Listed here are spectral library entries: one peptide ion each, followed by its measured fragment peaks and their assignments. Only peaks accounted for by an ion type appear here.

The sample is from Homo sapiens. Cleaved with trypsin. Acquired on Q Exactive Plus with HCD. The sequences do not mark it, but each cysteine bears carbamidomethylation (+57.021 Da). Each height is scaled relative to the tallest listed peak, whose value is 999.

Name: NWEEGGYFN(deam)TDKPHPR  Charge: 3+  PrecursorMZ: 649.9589
(120.0807,291) "imm(F)"
(136.0756,534) "imm(Y)"
(159.0912,520) "imm(W)"
(175.1188,999) "y1"
(272.1715,538) "y2"
(273.1342,976) "a2"
(284.1026,268) "b2-NH3"
(301.1285,212) "b2"
(425.7290,246) "y7²⁺"
(506.2820,718) "y4"
(556.7770,238) "y9²⁺"
(634.3770,492) "y5"
(695.3306,272) "y12²⁺"
(759.8521,209) "y13²⁺"
(850.4514,412) "y7"
(965.4792,456) "y8"
(1112.5438,202) "y9"
Assignment confidence: 0.99

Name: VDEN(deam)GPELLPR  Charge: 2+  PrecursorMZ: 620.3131
(102.0552,385) "imm(E)"
(158.0922,71) "y1-NH3"
(175.1189,628) "y1"
(187.1076,487) "a2"
(215.1025,727) "b2"
(217.0817,168) "DE-CO internal"
(227.1023,214) "PE internal"
(245.0766,306) "DE internal"
(255.1448,124) "y2-NH3"
(272.1714,926) "y2"
(340.1861,119) "PEL internal"
(344.1445,90) "b3"
(353.7151,69) "y6-H2O²⁺"
(362.7209,301) "y6²⁺"
(385.2555,589) "y3"
(498.3390,528) "y4"
(627.3824,132) "y5"
(724.4345,777) "y6"
(781.4556,999) "y7"
(878.4706,101) "y8-H2O"
(879.4623,80) "y8-NH3"
(896.4838,685) "y8"
(1007.5176,143) "y9-H2O"
(1025.5273,287) "y9"
(1122.5410,78) "y10-H2O"
(1140.5555,242) "y10"
Assignment confidence: 0.99

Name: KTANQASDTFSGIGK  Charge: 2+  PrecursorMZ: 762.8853
(101.0712,76) "imm(Q)"
(120.0807,353) "imm(F)"
(129.1021,999) "y1-H2O"
(130.0861,165) "y1-NH3"
(147.1126,267) "y1"
(173.0915,68) "TA internal"
(186.1224,147) "y2-H2O"
(187.1070,119) "y2-NH3"
(204.1339,716) "y2"
(230.1495,63) "b2"
(301.1853,199) "b3"
(317.2178,116) "y3"
(374.2400,162) "y4"
(398.2048,69) "b4-NH3"
(461.2715,183) "y5"
(526.2617,66) "b5-NH3"
(608.3444,67) "y6"
(614.3281,63) "b6"
(709.3890,178) "y7"
(753.8721,102) "prec-H2O²⁺"
(754.3738,236) "prec-NH3²⁺"
(816.3798,135) "b8"
(824.4095,77) "y8"
(911.4468,216) "y9"
(917.4252,75) "b9"
(982.4816,276) "y10"
(1093.5106,86) "y11-NH3"
(1110.5347,80) "y11"
(1191.5142,77) "b12-NH3"
(1208.5504,201) "b12"
(1224.5941,137) "y12"
(1295.6166,145) "y13"
(1379.6393,64) "y14-NH3"
(1396.6796,138) "y14"
Assignment confidence: 0.99

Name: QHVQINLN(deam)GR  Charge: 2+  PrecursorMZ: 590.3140
(101.0710,110) "a1"
(110.0713,406) "imm(H)"
(158.0919,93) "y1-NH3"
(175.1187,319) "y1"
(228.1331,62) "VQ internal"
(232.1399,999) "y2"
(248.1138,328) "b2-H2O"
(249.0975,832) "b2-NH3"
(266.1241,158) "b2"
(347.1662,198) "y3"
(348.1643,242) "b3-NH3"
(365.1909,170) "b3"
(460.2536,63) "y4"
(475.2438,54) "b4-H2O"
(476.2227,202) "b4-NH3"
(494.2566,49) "b9-H2O²⁺"
(526.2902,79) "y9²⁺"
(574.2930,237) "y5"
(581.3096,417) "prec-H2O²⁺"
(687.3765,258) "y6"
(798.4081,136) "y7-NH3"
(815.4373,417) "y7"
(914.5031,470) "y8"
(930.4847,93) "b8-H2O"
Assignment confidence: 0.99